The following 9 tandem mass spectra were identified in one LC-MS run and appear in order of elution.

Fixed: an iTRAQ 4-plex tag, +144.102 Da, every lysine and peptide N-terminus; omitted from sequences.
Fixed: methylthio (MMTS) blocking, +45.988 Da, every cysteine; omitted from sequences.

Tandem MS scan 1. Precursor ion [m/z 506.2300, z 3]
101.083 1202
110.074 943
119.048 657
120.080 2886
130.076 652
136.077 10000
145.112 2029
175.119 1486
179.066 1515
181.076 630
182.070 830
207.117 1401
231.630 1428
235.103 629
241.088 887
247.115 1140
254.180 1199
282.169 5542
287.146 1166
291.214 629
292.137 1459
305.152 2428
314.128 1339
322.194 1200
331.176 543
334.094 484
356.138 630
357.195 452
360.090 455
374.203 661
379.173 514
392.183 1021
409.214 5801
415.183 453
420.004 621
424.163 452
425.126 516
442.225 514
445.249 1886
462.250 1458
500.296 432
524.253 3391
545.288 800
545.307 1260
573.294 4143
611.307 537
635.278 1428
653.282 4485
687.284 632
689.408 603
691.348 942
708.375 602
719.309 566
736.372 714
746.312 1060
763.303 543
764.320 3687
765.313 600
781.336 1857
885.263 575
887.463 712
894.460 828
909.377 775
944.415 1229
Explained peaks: 175.119 is y1 | 409.214 is y3 | 524.253 is y4 | 653.282 is y5 | 781.336 is y6 | 944.415 is y7 | 282.169 is b1 | 573.294 is b3 | 287.146 is b3^2 | 635.278 is y5-18 | 764.320 is y6-17 | 545.288 is a3 | 110.074 is imm. H | 120.080 is imm. F | 136.077 is imm. Y
Likeliest peptide: HYQYQEDSFR, probability 0.99
PTMs: only the fixed ones
Elemental formula: C65[13C]3H93N18[15N]O21

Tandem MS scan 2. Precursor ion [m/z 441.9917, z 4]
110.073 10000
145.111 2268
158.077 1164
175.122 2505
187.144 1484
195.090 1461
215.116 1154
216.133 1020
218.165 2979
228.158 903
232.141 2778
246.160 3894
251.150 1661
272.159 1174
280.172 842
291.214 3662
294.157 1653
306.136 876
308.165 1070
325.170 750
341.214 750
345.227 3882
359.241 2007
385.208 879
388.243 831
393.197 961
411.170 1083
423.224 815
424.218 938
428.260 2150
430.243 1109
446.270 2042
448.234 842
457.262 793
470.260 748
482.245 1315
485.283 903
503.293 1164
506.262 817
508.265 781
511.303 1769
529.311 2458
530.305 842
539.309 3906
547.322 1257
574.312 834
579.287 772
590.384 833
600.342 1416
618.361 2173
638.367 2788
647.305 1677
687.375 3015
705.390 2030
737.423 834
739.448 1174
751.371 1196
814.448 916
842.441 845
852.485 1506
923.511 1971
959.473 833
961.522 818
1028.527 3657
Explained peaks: 175.122 is y1 | 232.141 is y2 | 345.227 is y3 | 539.309 is y5 | 638.367 is y6 | 852.485 is y8 | 923.511 is y9 | 574.312 is y11^2 | 246.160 is b1 | 359.241 is b2 | 446.270 is b3 | 547.322 is b4 | 618.361 is b5 | 705.390 is b6 | 842.441 is b7 | 1028.527 is b9 | 215.116 is y2-17 | 428.260 is b3-18 | 529.311 is b4-18 | 600.342 is b5-18 | 687.375 is b6-18 | 448.234 is b8-18^2 | 218.165 is a1 | 195.090 is int(GH) | 251.150 is int(HI) | 294.157 is int(VGH) | 385.208 is int(ADVV) | 110.073 is imm. H | 145.111 is cleaved tag
Likeliest peptide: TLSTASHADVVGHIGR, probability 0.99
PTMs: only the fixed ones
Elemental formula: C72[13C]3H125N24[15N]O24

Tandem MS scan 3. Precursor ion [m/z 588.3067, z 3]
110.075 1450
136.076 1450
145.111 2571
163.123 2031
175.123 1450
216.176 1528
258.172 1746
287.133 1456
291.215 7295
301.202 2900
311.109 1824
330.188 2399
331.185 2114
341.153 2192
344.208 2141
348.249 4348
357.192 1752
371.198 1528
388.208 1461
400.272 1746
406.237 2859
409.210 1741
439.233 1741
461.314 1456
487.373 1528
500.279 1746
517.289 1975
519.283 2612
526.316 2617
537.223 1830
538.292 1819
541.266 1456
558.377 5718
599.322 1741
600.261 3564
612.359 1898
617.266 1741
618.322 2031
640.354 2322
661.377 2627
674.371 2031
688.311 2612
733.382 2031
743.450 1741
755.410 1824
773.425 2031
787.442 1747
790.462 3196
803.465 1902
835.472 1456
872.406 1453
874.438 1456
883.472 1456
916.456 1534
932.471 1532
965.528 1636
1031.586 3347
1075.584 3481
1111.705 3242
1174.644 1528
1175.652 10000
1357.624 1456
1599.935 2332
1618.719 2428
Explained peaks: 291.215 is y1 | 406.237 is y2 | 790.462 is y5 | 1075.584 is y7 | 617.266 is b5 | 688.311 is b6 | 773.425 is y5-17 | 145.111 is cleaved tag
Likeliest peptide: ADNGDAWVEVRDK, probability 0.90
PTMs: only the fixed ones
Elemental formula: C70[13C]6H119N21[15N]2O25

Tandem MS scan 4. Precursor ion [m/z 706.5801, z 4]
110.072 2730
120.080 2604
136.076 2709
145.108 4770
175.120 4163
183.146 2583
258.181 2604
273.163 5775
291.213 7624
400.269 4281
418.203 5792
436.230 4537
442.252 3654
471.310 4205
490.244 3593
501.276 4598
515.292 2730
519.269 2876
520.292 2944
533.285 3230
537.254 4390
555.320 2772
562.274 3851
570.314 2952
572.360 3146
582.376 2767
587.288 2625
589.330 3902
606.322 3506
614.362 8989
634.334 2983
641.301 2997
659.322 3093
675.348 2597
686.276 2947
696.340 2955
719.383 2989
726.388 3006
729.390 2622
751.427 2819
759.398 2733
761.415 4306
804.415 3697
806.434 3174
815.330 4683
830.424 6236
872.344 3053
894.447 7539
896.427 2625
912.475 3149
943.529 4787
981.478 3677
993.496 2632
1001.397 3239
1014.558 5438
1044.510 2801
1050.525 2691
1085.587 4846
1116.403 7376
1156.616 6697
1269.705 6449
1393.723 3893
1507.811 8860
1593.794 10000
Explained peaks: 175.120 is y1 | 501.276 is y5 | 614.362 is y6 | 729.390 is y7 | 1044.510 is y9 | 1507.811 is y13 | 273.163 is b1 | 436.230 is b2 | 686.276 is b4 | 815.330 is b5 | 872.344 is b6 | 1001.397 is b7 | 1116.403 is b8 | 1393.723 is y12-17 | 519.269 is b3-18 | 136.076 is imm. Y | 145.108 is cleaved tag
Likeliest peptide: QYTCEGEDLSPPLRWEDIPAGTR, probability 0.99
PTMs: only the fixed ones
Elemental formula: C119[13C]3H187N32[15N]O40S2

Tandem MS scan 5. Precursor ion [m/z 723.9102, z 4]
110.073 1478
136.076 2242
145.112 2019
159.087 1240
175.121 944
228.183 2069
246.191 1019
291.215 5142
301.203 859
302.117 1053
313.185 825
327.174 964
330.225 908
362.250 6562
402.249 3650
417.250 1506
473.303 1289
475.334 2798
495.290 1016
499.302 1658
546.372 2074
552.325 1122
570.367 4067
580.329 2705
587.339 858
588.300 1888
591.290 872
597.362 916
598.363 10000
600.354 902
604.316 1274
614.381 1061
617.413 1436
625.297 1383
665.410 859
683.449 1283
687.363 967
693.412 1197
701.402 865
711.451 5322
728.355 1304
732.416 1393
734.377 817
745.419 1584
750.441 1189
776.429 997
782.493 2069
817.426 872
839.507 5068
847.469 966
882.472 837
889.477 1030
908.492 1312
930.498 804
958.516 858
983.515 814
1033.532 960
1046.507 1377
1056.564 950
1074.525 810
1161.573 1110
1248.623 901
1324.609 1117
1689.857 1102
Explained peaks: 291.215 is y1 | 362.250 is y2 | 475.334 is y3 | 546.372 is y4 | 617.413 is y5 | 847.469 is y7 | 1033.532 is y8 | 1248.623 is y10 | 889.477 is y14^2 | 402.249 is b3 | 499.302 is b4 | 598.363 is b5 | 711.451 is b6 | 782.493 is b7 | 839.507 is b8 | 330.225 is int(GK) | 136.076 is imm. Y
Likeliest peptide: LSGPVLAGIYSGKITNWDDAAIAK, probability 0.99
PTMs: only the fixed ones
Elemental formula: C124[13C]9H214N31[15N]3O37

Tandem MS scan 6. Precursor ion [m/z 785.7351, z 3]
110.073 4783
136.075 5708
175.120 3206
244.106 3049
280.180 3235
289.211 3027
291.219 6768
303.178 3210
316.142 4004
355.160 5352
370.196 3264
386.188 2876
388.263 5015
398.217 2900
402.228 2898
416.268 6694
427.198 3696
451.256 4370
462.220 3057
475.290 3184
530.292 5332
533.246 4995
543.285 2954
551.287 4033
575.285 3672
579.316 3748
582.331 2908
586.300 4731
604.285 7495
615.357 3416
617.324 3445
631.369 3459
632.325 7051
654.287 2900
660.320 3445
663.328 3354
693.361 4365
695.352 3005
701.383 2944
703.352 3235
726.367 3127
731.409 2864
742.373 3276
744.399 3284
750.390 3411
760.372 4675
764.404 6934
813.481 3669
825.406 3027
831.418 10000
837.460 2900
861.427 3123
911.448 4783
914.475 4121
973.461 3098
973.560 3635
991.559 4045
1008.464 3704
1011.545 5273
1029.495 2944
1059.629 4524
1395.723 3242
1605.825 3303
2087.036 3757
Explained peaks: 175.120 is y1 | 991.559 is y8 | 303.178 is b2 | 416.268 is b3 | 579.316 is b4 | 693.361 is b5 | 764.404 is b6 | 911.448 is b7 | 1605.825 is b14 | 973.560 is y8-18 | 388.263 is a3 | 355.160 is int(PEAG) | 136.075 is imm. Y
Likeliest peptide: ASIYNAM[Oxidation]PEAGVQILADYLR, probability 0.90
PTMs: oxidation on M7
Elemental formula: C102[13C]3H167N26[15N]O32S

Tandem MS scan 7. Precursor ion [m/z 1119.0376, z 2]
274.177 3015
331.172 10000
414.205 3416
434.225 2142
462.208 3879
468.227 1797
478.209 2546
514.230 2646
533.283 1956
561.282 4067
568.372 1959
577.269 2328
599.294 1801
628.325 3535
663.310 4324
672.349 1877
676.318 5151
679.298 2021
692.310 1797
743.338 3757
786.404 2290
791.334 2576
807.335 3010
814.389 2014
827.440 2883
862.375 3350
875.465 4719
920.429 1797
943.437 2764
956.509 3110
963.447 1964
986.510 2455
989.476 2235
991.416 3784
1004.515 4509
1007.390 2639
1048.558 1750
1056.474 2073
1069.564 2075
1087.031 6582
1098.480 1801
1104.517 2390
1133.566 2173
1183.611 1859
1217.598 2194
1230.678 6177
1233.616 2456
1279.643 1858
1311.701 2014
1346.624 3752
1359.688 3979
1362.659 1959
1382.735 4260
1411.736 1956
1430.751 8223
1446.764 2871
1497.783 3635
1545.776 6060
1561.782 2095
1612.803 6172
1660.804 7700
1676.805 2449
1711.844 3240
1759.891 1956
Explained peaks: 679.298 is y5 | 1133.566 is y9 | 1446.764 is y12 | 1561.782 is y13 | 1676.805 is y14 | 331.172 is b2 | 462.208 is b3 | 561.282 is b4 | 676.318 is b5 | 791.334 is b6 | 862.375 is b7 | 991.416 is b8 | 1104.517 is b9 | 1217.598 is b10 | 1346.624 is b11 | 956.509 is y8-64 | 1497.783 is y13-64 | 1612.803 is y14-64 | 434.225 is a3
Likeliest peptide: ADMVDDAELLELVEM[Oxidation]EVR, probability 0.99
PTMs: oxidation on M15
Elemental formula: C91[13C]3H157N22[15N]O35S2

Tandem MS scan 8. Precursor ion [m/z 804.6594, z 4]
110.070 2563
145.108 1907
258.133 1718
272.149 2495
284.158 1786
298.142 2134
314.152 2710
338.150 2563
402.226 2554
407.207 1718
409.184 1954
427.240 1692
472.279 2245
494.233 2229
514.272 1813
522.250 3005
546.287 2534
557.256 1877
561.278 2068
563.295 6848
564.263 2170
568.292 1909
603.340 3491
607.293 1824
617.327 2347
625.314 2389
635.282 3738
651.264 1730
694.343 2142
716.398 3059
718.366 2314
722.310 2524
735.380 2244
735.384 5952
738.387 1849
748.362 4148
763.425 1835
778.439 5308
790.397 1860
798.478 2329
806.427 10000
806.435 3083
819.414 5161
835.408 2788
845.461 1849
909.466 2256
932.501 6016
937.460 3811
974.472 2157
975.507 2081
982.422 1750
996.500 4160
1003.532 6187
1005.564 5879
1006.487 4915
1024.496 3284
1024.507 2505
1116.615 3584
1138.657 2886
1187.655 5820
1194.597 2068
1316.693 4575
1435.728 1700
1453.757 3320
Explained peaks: 617.327 is y6 | 748.362 is y7 | 819.414 is y8 | 932.501 is y9 | 1003.532 is y10 | 1116.615 is y11 | 1187.655 is y12 | 1316.693 is y13 | 1453.757 is y14 | 563.295 is b3 | 735.384 is b5 | 806.427 is b6 | 937.460 is b7 | 1024.496 is b8 | 1194.597 is b10 | 738.387 is b20^3 | 1435.728 is y14-18 | 546.287 is b3-17 | 718.366 is b5-17 | 1006.487 is b8-18 | 909.466 is a7 | 996.500 is a8 | 409.184 is int(AHEA) | 110.070 is imm. H | 145.108 is cleaved tag
Likeliest peptide: RFDTAAMSLGALSPEAHEALAIAMNTIGGR, probability 0.99
PTMs: only the fixed ones
Elemental formula: C135[13C]3H227N40[15N]O43S2

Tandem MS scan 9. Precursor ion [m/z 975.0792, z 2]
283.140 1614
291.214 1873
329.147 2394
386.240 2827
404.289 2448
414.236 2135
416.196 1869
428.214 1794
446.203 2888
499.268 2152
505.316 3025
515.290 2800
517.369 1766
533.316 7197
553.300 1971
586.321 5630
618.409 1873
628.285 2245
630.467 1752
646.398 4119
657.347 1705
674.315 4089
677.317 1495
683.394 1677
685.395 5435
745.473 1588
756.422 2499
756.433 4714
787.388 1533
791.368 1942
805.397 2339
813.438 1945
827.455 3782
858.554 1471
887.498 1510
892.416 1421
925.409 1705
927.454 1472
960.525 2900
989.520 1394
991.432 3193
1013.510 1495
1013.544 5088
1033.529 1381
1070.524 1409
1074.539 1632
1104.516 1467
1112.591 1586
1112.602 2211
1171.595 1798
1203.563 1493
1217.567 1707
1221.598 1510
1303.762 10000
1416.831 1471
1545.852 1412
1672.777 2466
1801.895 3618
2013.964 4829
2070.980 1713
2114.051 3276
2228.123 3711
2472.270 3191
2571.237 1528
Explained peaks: 291.214 is y1 | 404.289 is y2 | 517.369 is y3 | 630.467 is y4 | 745.473 is y5 | 858.554 is y6 | 1303.762 is y10 | 1416.831 is y11 | 533.316 is b3 | 646.398 is b4 | 1545.852 is b12 | 505.316 is a3
Likeliest peptide: LQFLPGQYIDILLK, probability 0.90
PTMs: only the fixed ones
Elemental formula: C89[13C]6H153N19[15N]2O22

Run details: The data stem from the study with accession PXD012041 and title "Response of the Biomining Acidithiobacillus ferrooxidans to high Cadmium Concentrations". The sample originates from Acidithiobacillus ferrooxidans ATCC 53993. Conditions of this sample: strain: ATCC 53993; material: cells; itraq mix: control (114), adapted to 100 mM CdSO4 (115), 60 min shock in 75 mM CdSO4 (116). Digestion was done with trypsin. For these measurements the instrument was TripleTOF 5600.